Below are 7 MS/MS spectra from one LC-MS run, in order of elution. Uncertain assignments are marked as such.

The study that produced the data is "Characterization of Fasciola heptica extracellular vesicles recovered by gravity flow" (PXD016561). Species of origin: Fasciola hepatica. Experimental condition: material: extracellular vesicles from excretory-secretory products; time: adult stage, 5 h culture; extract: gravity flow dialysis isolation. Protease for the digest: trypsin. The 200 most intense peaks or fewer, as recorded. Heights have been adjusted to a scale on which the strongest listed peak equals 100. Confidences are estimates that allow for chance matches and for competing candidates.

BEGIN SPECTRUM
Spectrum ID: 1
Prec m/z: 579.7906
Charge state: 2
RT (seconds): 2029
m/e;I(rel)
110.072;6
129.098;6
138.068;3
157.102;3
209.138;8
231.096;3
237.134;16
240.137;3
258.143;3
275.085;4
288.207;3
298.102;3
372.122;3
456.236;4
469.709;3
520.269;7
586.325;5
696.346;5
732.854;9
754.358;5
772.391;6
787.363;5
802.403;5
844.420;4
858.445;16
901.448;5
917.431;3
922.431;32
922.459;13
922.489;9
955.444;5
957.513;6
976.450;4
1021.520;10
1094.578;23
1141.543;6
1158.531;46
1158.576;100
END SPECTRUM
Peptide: HVGVM[Oxidation]VGMGQK - probable, 85%; else HVGVMVGM[Oxidation]GQK - unlikely, 5%
PTMs: oxidation on M5; Intensity explained: 46%; Order taken from the database: G3-G7, M8-K11
Fragment annotation for the leading candidate:
y9 922.459
y10 1021.520
b2 237.134
b7 696.346
y2-NH3 258.143
y9-CH4SO 858.445
y10-CH4SO 957.513
a2 209.138
precursor 1158.576
imm. H 110.072

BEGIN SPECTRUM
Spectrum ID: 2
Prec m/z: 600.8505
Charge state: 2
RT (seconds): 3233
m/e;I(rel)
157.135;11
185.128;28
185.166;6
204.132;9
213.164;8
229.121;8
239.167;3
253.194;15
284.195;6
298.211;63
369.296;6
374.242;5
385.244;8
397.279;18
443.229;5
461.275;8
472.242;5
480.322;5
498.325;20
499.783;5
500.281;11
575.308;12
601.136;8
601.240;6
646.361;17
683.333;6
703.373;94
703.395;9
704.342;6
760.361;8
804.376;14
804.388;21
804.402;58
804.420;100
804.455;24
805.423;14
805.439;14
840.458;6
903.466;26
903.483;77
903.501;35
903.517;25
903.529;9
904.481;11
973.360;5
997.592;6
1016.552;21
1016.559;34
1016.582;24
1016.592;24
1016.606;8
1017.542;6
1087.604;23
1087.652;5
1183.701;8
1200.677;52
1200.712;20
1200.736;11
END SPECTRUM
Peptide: IAIVTGANSGIGK - confident, 99%
PTMs: none; Intensity explained: 51%; Order taken from the database: G10-I11, G12-K13
Fragment annotation:
y2 204.132
y4 374.242
y5 461.275
y6 575.308
y7 646.361
y8 703.373
y9 804.420
y10 903.483
y11 1016.582
y12 1087.604
b2 185.128
b3 298.211
b4 397.279
b5 498.325
y11-H2O^2 499.783
y11-NH3^2 500.281
b5-H2O 480.322
a2 157.135
AIV internal 284.195
AIVT internal 385.244
y9+i 805.423

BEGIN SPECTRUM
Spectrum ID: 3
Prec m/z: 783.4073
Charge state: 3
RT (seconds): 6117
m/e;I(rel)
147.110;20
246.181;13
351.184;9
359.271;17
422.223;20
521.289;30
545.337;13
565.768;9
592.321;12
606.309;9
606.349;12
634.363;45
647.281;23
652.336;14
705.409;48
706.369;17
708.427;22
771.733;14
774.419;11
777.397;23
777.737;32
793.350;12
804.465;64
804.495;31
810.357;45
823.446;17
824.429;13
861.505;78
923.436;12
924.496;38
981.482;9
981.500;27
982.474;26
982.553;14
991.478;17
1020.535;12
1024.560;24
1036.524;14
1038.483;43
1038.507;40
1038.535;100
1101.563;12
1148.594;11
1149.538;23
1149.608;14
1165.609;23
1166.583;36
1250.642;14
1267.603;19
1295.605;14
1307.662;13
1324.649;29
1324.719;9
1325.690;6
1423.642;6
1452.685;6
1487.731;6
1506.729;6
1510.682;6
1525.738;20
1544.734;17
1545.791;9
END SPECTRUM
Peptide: VNHAVLAVGYGTQGGTDYWIVK - confident, 99%
PTMs: none; Intensity explained: 58%; Order taken from the database: V1-H3, G11-T12, D17-Y18
Fragment annotation:
y1 147.110
y2 246.181
y3 359.271
y4 545.337
y6 823.446
y7 924.496
y8 981.500
y9 1038.535
y10 1166.583
y12 1324.649
y13 1487.731
y14 1544.734
b3 351.184
b4 422.223
b5 521.289
b6 634.363
b7 705.409
b8 804.465
b9 861.505
b10 1024.560
b21^2 1101.563
y9-H2O 1020.535
y10-H2O 1148.594
y10-NH3 1149.538
b12-NH3 1165.609
precursor-H2O^3 777.397
precursor-H2O^3+i 777.737

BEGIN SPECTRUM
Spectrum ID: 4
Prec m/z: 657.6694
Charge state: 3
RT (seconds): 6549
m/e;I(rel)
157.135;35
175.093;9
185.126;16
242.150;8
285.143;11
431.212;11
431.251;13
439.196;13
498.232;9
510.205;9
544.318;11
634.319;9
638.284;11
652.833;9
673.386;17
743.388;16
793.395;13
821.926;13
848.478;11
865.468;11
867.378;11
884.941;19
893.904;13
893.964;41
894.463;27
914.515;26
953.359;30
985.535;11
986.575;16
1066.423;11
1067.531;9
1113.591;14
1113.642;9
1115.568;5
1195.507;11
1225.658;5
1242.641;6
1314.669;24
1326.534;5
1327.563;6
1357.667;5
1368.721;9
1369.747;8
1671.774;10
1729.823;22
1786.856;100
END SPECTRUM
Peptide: AIGSGSEGAQQALQEIFHK - confident, 99%
PTMs: none; Intensity explained: 41%; Order taken from the database: A1-I2, S6-Q10, L13-E15, I16-K19
Fragment annotation:
y4 544.318
y7 914.515
y8 985.535
y9 1113.591
y14^2 793.395
y15^2 821.926
y16 1729.823
y17 1786.856
b2 185.126
b3 242.150
y17-H2O^2 884.941
a2 157.135

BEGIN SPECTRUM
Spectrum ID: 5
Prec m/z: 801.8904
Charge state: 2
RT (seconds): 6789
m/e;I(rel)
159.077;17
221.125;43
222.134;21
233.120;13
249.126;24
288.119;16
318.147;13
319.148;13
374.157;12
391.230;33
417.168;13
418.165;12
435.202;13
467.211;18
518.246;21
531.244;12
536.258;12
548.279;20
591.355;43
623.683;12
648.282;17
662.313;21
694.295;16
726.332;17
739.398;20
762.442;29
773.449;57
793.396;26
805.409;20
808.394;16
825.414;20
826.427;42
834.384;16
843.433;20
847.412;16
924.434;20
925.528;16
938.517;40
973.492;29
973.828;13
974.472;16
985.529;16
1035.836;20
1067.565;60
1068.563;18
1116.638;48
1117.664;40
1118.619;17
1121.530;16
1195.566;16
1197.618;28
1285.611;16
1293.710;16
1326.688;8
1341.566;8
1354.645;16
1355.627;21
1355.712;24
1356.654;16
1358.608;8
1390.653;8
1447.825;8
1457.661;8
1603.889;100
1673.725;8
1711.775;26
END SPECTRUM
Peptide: TFSAEEISSM[Oxidation]ILMK - likely, 75%; else TFSAEEISSMILM[Oxidation]K - unlikely, 15%
Fragment annotation for the leading candidate:
y3 391.230
y7 825.414
y8 938.517
y9 1067.565
y12 1354.645
b2 249.126
y7-NH3 808.394
b3-H2O 318.147
a2 221.125
y9+i 1068.563

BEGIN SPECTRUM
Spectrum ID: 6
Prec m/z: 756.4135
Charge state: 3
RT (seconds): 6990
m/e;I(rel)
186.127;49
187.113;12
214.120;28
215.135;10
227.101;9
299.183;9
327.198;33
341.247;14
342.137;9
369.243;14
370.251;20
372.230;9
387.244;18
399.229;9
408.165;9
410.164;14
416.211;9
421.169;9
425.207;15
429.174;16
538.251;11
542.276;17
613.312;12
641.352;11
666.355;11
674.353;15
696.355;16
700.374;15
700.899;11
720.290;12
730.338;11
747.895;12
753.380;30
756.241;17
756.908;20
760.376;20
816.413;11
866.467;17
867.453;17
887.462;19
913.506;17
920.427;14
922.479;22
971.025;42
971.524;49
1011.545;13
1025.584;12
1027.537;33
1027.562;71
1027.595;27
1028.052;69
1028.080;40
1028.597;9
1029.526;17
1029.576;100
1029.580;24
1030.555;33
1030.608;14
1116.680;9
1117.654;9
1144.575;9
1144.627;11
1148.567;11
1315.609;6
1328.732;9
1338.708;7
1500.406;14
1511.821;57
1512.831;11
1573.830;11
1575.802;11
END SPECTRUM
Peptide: NVLDEAILAALDPPKETSSKR - probable, 90%
PTMs: none; Intensity explained: 37%; Order taken from the database: N1-V2, E5-L8, A10-L11, P13-R21
Fragment annotation:
y9 1029.576
y10 1144.575
y12 1328.732
y13^2 700.374
y17^2 913.506
y18^2 971.025
y19^2 1027.562
b2 214.120
b3 327.198
y3-H2O 372.230
y3-NH3^2 187.113
y9-H2O 1011.545
b4-NH3 425.207
b9-NH3 922.479
b17-NH3^2 887.462
a2 186.127
y18^2+i 971.524

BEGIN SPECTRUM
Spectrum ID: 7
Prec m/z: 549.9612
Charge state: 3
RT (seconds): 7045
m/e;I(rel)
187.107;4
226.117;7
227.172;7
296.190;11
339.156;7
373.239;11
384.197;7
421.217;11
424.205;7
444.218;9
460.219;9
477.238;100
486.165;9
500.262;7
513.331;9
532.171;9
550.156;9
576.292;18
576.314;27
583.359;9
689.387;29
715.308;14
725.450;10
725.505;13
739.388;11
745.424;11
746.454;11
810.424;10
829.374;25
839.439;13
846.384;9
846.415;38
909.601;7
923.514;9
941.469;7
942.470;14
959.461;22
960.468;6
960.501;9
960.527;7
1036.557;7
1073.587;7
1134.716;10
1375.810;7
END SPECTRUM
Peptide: QFNVDEILLVGGSTR - probable, 90%
PTMs: none; Intensity explained: 39%; Order taken from the database: Q1-I7, G11-R15
Fragment annotation:
y5 477.238
y6 576.314
y7 689.387
b7 846.384
y5-NH3 460.219
b6-H2O 715.308
b7-NH3 829.374
b8-H2O 941.469
b8-NH3 942.470